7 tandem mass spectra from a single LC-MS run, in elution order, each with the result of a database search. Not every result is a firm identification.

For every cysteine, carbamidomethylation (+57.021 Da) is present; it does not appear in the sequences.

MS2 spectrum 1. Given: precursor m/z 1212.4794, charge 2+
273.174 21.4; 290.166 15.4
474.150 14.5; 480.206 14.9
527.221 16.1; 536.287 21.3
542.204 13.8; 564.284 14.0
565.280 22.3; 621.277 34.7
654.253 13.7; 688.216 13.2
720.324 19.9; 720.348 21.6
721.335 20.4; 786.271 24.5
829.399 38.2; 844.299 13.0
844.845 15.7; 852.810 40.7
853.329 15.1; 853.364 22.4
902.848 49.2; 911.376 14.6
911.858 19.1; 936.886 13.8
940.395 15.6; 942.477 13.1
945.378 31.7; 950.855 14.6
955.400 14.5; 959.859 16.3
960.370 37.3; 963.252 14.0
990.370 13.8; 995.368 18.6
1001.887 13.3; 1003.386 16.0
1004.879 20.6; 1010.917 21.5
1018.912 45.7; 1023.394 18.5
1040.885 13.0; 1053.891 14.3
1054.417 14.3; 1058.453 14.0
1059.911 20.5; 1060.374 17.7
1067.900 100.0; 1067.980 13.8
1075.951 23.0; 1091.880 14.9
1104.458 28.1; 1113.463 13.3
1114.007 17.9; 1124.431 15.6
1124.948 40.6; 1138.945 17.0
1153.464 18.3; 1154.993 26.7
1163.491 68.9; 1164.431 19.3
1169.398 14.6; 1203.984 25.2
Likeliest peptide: AVQQHQHGYDS[Phospho]DEEVDSELGT
ID confidence: medium
Runners-up: none
Neutral mass: 2422.944 Da
Interpreted peaks: y3 290.166, y6 621.277, y7 720.348, b5 564.284, b7 829.399, b14++ 852.810, b16++ 959.859, b17++ 1003.386, b18++ 1067.900, b19++ 1124.431, y17-H2O++ 990.370, y18-H2O++ 1054.417, b14-NH3++ 844.299, b15-H3PO4++ 853.364, b16-H2O++ 950.855, b18-H3PO4++ 1018.912, a5 536.287, parent-H3PO4++ 1163.491, parent-NH3++ 1203.984

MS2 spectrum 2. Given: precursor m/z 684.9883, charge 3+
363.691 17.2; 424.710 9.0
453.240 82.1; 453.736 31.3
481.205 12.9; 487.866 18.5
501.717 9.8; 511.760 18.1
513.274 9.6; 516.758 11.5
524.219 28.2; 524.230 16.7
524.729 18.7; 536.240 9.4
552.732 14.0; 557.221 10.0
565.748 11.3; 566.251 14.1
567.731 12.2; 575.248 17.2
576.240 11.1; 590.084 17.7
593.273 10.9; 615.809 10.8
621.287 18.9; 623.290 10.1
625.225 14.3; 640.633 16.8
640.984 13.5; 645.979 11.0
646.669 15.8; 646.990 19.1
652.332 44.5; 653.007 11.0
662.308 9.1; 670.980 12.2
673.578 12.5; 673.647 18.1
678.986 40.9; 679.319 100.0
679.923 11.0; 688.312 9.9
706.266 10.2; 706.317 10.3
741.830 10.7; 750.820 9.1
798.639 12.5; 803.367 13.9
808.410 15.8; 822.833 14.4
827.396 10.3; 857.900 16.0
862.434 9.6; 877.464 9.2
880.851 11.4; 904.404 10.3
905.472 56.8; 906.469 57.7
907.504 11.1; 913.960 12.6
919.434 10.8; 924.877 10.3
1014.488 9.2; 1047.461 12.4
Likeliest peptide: KLS[Phospho]LEGDHSTPPSAYGSVK
ID confidence: low
Runners-up: none
Neutral mass: 2051.943 Da
Interpreted peaks: y8 808.410, y9 905.472, y9++ 453.240, y12++ 615.809, b9 1047.461, b9++ 524.230, b11++ 623.290, b17++ 904.404, y18-H3PO4++ 913.960, b8-H3PO4 862.434, b10-H2O++ 565.748, b13-H2O++ 706.317, b14-H2O++ 741.830, parent-H3PO4+++ 652.332, parent-H2O+++ 678.986, parent-NH3+++ 679.319, b9++ isotope 524.729, b10-H2O++ isotope 566.251, y9 isotope 906.469

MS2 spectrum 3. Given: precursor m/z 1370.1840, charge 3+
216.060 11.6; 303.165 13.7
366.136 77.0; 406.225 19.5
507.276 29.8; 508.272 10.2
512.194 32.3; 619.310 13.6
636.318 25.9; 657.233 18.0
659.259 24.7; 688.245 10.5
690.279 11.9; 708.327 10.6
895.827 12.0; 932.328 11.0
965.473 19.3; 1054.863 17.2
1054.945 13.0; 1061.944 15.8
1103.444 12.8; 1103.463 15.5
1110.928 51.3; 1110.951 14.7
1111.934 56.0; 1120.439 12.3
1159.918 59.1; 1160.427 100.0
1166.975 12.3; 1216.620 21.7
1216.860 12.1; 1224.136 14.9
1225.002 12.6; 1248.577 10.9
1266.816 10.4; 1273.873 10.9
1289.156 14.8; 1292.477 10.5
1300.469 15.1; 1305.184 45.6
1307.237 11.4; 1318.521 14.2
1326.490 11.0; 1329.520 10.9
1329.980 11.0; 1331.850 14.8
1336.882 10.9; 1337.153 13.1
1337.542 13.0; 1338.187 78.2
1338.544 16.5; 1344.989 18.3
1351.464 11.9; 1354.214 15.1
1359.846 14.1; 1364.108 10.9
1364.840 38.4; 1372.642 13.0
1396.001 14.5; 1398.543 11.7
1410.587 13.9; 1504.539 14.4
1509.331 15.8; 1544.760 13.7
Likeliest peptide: TINNQHS[Phospho]VESQDNDQPDYDS[Phospho]VAS[Phospho]DEDTDLETTASK
ID confidence: very low
Runners-up: TINNQHS[Phospho]VESQDNDQPDY[Phospho]DS[Phospho]VASDEDTDLETTASK (very low); TINNQHS[Phospho]VESQDNDQPDY[Phospho]DSVAS[Phospho]DEDTDLETTASK (very low); T[Phospho]INNQHSVESQDNDQPDYDS[Phospho]VAS[Phospho]DEDTDLETTASK (very low)
Neutral mass: 4107.530 Da
Interpreted peaks, assuming the first: y4 406.225, y5 507.276, y6 636.318, y9 965.473, y20++ 1159.918, y24++ 1396.001, b6 708.327, b9 1103.444, b11 1318.521, y20-H3PO4++ 1110.928, y23-NH3++ 1329.980, b22-H2O++ 1300.469, parent-H3PO4+++ 1337.542, y20++ isotope 1160.427

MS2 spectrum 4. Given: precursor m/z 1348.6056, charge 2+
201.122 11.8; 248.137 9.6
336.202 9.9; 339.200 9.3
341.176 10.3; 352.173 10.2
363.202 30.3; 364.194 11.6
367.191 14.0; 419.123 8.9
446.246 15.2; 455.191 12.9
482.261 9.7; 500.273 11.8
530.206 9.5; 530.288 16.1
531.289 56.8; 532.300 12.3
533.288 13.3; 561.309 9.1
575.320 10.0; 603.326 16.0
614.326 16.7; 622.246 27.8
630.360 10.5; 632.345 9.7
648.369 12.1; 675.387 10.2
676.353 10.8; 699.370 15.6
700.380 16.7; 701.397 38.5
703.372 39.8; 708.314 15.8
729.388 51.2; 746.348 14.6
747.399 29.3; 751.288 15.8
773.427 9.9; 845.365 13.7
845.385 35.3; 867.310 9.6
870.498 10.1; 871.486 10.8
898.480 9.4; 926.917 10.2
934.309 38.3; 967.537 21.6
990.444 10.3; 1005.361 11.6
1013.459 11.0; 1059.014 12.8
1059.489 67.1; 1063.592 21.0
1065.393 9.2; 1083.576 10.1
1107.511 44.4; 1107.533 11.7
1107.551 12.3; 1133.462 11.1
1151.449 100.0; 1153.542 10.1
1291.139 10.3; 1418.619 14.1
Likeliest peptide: LSTT[Phospho]PPPAPAPAPAPVPSTDECEDAK
ID confidence: medium
Runners-up: LST[Phospho]TPPPAPAPAPAPVPSTDECEDAK (very low)
Neutral mass: 2695.197 Da
Interpreted peaks, assuming the first: y5 622.246, y6 751.288, y10 1151.449, y13 1418.619, y21++ 1059.014, y22++ 1107.533, b2 201.122, b8 845.385, b10 1013.459, y10-H2O 1133.462, b5-H3PO4 482.261, b8-H3PO4 747.399, b12-H3PO4 1083.576, int(PPPA) 363.202, int(ECE) 419.123, int(PSTDE) 530.206, int(PPPAPA) 531.289

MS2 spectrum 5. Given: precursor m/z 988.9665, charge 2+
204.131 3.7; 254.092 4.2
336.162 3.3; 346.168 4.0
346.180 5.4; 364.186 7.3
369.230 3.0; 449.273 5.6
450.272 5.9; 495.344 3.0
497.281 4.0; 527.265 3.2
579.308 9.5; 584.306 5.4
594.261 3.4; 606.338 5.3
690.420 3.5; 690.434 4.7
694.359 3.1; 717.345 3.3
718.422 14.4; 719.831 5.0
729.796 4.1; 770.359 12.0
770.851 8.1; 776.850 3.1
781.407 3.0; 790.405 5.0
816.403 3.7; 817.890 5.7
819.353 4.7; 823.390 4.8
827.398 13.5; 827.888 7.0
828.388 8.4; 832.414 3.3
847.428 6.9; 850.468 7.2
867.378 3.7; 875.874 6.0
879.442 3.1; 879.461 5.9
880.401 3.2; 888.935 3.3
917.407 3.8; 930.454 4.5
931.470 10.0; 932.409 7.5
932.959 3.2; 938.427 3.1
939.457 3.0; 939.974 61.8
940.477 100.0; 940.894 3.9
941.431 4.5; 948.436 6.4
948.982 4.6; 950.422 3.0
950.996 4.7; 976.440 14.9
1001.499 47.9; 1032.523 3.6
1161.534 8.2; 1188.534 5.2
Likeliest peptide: IILTAS[Phospho]HCPGGPGGEFGVK
ID confidence: fairly high
Runners-up: none
Monoisotopic mass: 1975.9227 Da
Mass error: -2.1 ppm
Share of listed intensity explained: 61%
Neutral mass: 1975.918 Da
Residues whose order the peaks leave open: T4-H7, P9-G10, P12-G14, F16-K19
Interpreted peaks: y4 450.272, y5 579.308, y8 790.405, y9 847.428, y11 1001.499, y12 1161.534, y16++ 819.353, y17++ 875.874, y18++ 932.409, b7 816.403, b8 976.440, b11++ 594.261, y15-H3PO4++ 719.831, y16-H3PO4++ 770.359, y17-NH3++ 867.378, b7-H3PO4 718.422, b10-H3PO4 1032.523, a8 948.436, parent-H3PO4++ 939.974, parent-H3PO4++ isotope 940.477

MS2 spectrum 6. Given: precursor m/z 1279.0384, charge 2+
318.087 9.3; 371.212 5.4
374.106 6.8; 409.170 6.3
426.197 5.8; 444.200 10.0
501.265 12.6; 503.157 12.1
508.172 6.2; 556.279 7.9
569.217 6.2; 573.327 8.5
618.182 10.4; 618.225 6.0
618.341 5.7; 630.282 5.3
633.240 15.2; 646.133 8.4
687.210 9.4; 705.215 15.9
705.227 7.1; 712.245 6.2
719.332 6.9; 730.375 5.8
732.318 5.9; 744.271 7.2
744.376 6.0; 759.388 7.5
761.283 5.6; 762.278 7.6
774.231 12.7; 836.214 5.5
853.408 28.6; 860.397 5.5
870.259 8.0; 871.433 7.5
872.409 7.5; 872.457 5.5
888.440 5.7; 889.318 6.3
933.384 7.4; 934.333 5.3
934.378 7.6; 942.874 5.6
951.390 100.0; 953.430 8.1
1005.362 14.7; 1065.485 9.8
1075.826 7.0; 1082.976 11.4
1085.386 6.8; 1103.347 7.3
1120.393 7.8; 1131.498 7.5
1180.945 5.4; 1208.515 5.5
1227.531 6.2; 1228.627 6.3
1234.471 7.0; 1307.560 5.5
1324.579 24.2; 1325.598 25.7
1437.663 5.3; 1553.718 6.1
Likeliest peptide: DEEEDSSNVDLPYIPAENS[Phospho]PTR
ID confidence: medium
Runners-up: DEEEDSSNVDLPYIPAENSPT[Phospho]R (very low)
Neutral mass: 2556.062 Da
Interpreted peaks, assuming the first: y8 951.390, y10 1227.531, y11 1324.579, y12 1437.663, y12++ 719.332, b4 503.157, b5 618.182, b6 705.227, b9 1005.362, b10 1120.393, y5-H3PO4 556.279, y8-H3PO4 853.408, y8-H2O 933.384, y8-NH3 934.378, y11-NH3 1307.560, b6-H2O 687.210, b7-H2O 774.231, b10-NH3 1103.347

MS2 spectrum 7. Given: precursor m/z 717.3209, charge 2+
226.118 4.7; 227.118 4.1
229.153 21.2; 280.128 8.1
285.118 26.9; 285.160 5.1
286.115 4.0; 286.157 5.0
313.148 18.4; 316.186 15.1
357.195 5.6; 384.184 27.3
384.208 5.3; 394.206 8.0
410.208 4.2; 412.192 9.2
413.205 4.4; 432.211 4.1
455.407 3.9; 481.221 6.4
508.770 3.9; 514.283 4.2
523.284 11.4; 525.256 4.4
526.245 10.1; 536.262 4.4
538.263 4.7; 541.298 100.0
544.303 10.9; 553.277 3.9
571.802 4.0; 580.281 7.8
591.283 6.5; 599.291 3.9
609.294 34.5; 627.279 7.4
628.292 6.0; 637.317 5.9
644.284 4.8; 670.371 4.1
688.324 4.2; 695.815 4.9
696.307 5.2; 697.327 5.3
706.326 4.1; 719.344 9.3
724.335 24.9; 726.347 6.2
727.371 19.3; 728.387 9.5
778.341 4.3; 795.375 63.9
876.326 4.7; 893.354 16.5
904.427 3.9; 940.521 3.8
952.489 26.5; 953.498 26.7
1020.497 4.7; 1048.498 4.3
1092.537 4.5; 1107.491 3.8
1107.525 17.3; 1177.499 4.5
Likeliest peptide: SQS[Phospho]VPGAWPGASPL
ID confidence: low
Runners-up: S[Phospho]QSVPGAWPGASPL (very low)
Neutral mass: 1432.627 Da
Interpreted peaks, assuming the first: y2 229.153, y3 316.186, y6 541.298, y7 727.371, y10 952.489, b8 893.354, y6-H2O 523.284, b3-H3PO4 285.118, b4-H3PO4 384.184, b6-H3PO4 538.263, b7-H3PO4 609.294, b8-H3PO4 795.375, b8-NH3 876.326, b11-H3PO4 1020.497, b12-H3PO4 1107.525, int(PGA) 226.118, int(PGAS) 313.148, y10 isotope 953.498

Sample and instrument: The specimen is from Homo sapiens. Proteolysis: trypsin. The measurements were made on autoflex.